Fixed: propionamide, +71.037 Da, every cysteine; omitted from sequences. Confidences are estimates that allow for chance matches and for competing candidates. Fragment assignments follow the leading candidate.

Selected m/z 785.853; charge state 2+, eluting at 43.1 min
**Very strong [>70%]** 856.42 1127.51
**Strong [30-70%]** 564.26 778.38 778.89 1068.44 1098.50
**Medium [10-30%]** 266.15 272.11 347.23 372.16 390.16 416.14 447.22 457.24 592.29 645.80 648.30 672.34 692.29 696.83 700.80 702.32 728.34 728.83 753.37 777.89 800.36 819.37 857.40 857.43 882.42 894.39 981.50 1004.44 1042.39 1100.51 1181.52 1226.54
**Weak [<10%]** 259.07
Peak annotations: y7 at 894.39, y8 +C at 1068.44, y9 +I at 1181.52, y8-64 at 1004.44, b2-18 at 259.07, b3-18 at 372.16
Match: EM(+15.99)LICTNM(+15.99)EDLR, 0.90
Mods: oxidation on M2 and oxidation on M8
Molecular formula: C62H107N17O24S3
Monoisotopic mass: 1569.6837 Da
Share of listed intensity explained: 13%
Backbone bonds with an ion: 3 of 11
Taxon: Homo sapiens

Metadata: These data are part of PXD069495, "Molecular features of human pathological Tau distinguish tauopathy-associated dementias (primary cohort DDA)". The sample was sourced from Homo sapiens. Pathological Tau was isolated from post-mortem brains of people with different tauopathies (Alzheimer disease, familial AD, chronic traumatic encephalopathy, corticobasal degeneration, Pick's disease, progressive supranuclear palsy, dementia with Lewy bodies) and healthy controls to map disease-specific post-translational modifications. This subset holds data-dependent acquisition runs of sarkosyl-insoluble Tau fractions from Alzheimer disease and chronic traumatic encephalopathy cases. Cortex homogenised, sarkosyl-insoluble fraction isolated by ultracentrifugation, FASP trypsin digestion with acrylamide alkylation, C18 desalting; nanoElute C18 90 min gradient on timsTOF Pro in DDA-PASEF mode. Sample conditions: material: cerebral cortex; clinical group: chronic traumatic encephalopathy; extract: sarkosyl-insoluble fraction. Proteins were digested with trypsin. The instrument used was timsTOF Pro.